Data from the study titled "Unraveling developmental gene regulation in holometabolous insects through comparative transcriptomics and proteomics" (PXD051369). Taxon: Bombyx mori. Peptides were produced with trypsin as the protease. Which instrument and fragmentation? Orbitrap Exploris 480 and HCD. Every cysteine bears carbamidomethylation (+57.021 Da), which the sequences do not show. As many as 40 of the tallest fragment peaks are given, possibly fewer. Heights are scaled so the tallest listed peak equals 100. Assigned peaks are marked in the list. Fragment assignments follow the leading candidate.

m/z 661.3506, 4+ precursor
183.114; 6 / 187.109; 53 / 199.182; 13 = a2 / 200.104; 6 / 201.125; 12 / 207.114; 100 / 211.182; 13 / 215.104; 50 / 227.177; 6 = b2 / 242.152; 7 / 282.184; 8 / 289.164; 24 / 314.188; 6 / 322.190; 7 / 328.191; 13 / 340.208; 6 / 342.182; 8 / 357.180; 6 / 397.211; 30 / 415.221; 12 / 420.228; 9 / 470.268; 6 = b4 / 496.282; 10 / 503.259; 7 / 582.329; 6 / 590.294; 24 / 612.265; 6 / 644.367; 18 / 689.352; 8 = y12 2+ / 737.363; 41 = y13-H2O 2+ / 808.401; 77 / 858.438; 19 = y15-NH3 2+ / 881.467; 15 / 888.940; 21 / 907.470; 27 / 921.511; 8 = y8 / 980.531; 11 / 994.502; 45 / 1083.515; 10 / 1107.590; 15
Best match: ILQDIAQQLQNPNNMPKSDFLSK (confidence 0.60); else none of these (confidence 0.40)